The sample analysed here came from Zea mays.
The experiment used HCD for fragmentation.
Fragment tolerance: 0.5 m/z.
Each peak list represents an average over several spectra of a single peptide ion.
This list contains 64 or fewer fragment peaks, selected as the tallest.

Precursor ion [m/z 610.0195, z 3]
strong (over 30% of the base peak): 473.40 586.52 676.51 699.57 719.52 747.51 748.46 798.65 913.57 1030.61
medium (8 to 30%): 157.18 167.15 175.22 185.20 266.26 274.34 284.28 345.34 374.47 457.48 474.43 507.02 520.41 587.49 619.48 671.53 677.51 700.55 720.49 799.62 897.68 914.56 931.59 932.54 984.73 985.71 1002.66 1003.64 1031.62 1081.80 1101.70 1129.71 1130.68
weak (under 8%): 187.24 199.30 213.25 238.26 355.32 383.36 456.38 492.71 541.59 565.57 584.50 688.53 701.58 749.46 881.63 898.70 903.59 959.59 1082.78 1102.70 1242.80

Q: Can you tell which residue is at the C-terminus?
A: Arginine, written R.

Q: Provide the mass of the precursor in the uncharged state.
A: 1827.037 Da, which is the difference m/z − 1.00728 multiplied by 3.

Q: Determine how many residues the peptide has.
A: The peptide has 17 residues.

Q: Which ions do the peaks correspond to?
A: 175.22 [y1 +R] | 274.34 [y2 +V] | 345.34 [y3 +A] | 473.40 [y4 +Q] | 586.52 [y5 +I] | 699.57 [y6 +I] | 798.65 [y7 +V] | 897.68 [y8 +V] | 984.73 [y9 +S] | 1081.80 [y10 +P] | 541.59 [y10++] | 520.41 [b4] | 619.48 [b5 +V] | 676.51 [b6 +G] | 747.51 [b7 +A] | 374.47 [b7++] | 931.59 [b9 +PS] | 1030.61 [b10 +V] | 1129.71 [b11 +V] | 565.57 [b11++] | 1242.80 [b12 +I] | 157.18 [y1-H2O] | 456.38 [y4-NH3] | 913.57 [b9-H2O] | 457.48 [b9-H2O++] | 507.02 [b10-H2O++] | 719.52 [a7] | 474.43 [y4 13C] | 587.49 [y5 13C] | 677.51 [b6 13C] | 700.55 [y6 13C] | 748.46 [b7 13C] | 799.62 [y7 13C] | 898.70 [y8 13C] | 914.56 [b9-H2O 13C] | 932.54 [b9 13C] | 985.71 [y9 13C] | 1031.62 [b10 13C] | 1082.78 [y10 13C] | 1130.68 [b11 13C]

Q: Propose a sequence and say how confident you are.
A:
- RYEAVGAPSVVIIQAVR (99%)

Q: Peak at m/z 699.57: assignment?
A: At m/z 699.57: y6, corresponding to the last 6 residues (IIQAVR), charge 1+.

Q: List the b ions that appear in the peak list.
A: b4, b5, b6, b7, b9, b10, b11 and b12.

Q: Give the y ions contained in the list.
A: y1, y2, y3, y4, y5, y6, y7, y8, y9 and y10.